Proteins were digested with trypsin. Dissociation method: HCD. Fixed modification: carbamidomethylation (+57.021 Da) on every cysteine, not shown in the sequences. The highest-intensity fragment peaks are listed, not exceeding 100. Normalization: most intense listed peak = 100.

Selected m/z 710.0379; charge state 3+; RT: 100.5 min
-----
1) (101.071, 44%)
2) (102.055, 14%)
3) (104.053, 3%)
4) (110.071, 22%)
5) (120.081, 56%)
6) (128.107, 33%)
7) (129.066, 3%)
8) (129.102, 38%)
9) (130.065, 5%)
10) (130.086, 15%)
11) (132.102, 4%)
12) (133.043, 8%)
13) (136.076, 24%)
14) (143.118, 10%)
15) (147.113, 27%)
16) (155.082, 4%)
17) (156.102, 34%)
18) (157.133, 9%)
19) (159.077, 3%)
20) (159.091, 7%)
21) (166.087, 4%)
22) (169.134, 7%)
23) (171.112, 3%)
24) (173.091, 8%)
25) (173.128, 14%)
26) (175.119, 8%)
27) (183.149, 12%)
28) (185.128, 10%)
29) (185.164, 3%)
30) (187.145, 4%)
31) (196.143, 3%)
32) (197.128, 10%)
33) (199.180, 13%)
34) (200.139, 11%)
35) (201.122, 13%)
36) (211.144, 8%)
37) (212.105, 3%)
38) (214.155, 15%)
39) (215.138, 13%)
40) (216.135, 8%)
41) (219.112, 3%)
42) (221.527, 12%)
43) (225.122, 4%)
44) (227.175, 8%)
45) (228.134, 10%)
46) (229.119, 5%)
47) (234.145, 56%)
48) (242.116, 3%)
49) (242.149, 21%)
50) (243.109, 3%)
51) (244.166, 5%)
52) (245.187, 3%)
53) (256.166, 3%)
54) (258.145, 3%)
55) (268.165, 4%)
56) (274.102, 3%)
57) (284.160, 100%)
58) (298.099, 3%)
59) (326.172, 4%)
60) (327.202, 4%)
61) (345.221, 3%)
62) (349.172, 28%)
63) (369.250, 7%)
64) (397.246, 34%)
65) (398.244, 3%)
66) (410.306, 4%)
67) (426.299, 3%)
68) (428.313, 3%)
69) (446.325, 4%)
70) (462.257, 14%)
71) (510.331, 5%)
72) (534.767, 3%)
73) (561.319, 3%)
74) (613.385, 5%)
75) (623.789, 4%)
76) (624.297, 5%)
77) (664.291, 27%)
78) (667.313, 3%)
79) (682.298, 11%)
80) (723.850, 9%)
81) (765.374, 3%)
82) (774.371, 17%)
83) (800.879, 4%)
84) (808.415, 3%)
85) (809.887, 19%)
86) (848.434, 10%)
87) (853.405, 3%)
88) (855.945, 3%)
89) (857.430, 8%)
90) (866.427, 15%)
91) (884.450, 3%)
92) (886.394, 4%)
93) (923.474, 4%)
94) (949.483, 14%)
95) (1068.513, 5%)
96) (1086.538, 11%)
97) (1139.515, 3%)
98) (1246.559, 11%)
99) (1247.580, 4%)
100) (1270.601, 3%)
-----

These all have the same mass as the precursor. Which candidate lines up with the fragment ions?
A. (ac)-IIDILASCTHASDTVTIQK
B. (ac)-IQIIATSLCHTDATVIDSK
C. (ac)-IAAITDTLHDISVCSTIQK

Best fit: B
Matched b and y ion counts: 2 for A, 18 for B and 2 for C.

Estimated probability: 0.99
Labelled peaks: [(101.071, "immonium Q"), (110.071, "immonium H"), (128.107, "a1"), (129.102, "y1-H2O"), (130.086, "y1-NH3"), (133.043, "immonium C(cam)"), (147.113, "y1"), (155.082, "internal-AT-H2O"), (156.102, "b1"), (157.133, "internal-IA-CO"), (166.087, "y3-H2O^2+"), (173.091, "internal-AT"), (173.128, "internal-SL-CO"), (185.128, "internal-IA"), (199.180, "internal-II-CO"), (201.122, "internal-SL"), (214.155, "internal-QI-CO"), (216.135, "y2-H2O"), (227.175, "internal-II"), (229.119, "internal-ID"), (234.145, "y2"), (242.149, "internal-QI"), (256.166, "a2"), (284.160, "b2"), (298.099, "internal-CH"), (349.172, "y3"), (369.250, "a3"), (397.246, "b3"), (462.257, "y4"), (510.331, "b4"), (534.767, "y10-H2O^2+"), (561.319, "y5"), (623.789, "y11^2+"), (723.850, "y13^2+"), (765.374, "y14-H2O^2+"), (774.371, "y14^2+"), (800.879, "y15-H2O^2+"), (809.887, "y15^2+"), (848.434, "y8"), (857.430, "y16-H2O^2+"), (866.427, "y16^2+"), (949.483, "y9"), (1086.538, "y10"), (1246.559, "y11")]